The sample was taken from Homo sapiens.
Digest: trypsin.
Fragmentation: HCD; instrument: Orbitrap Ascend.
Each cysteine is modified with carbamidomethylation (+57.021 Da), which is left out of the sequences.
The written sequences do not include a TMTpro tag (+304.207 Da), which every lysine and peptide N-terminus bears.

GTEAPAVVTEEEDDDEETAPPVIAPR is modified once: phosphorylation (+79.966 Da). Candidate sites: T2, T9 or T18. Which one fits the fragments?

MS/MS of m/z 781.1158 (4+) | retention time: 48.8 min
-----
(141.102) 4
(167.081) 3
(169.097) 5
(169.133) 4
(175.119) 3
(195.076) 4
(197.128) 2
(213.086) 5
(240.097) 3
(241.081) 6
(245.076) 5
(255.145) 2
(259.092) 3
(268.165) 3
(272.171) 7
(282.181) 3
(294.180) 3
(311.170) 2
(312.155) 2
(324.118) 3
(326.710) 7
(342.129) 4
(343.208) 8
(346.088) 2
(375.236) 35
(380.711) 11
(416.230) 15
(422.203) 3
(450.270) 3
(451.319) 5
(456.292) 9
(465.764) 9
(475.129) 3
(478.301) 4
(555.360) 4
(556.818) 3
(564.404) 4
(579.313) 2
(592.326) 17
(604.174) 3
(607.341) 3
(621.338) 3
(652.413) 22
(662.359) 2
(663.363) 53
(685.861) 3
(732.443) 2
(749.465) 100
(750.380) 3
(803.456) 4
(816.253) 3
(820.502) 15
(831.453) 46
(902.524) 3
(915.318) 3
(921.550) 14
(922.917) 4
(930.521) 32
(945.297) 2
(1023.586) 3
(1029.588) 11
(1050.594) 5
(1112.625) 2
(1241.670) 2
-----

Compatible with b4 at 663.363, b6 at 831.453 and b7 at 930.521: T9. Not compatible: T2. A fit to y9 at 921.550 and y10 at 1050.594 is obtained with T9 and not with T18. T9 bears the modification, and the peptide is GTEAPAVVT(+79.97)EEEDDDEETAPPVIAPR.

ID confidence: 99%
Fragment ions: 141.102: int(AP-CO), 169.097: int(AP), 169.133: int(PV-CO), 175.119: y1, 197.128: int(PV), 241.081: int(EE-H2O), 245.076: int(ED), 255.145: y2-NH3, 259.092: int(EE), 268.165: int(PAV), 272.171: y2, 282.181: int(IAP), 294.180: int(PPV), 326.710: y6^2, 343.208: y3, 346.088: int(DDD), 375.236: y7^2, 456.292: y4, 475.129: int(EDDD), 478.301: int(PPVIA), 555.360: y5, 592.326: b3, 652.413: y6, 663.363: b4, 732.443: y7-NH3, 749.465: y7, 803.456: a6, 820.502: y8, 831.453: b6, 902.524: a7, 921.550: y9, 930.521: b7, 1029.588: b8, 1050.594: y10, 1112.625: b9-H3PO4, 1241.670: b10-H3PO4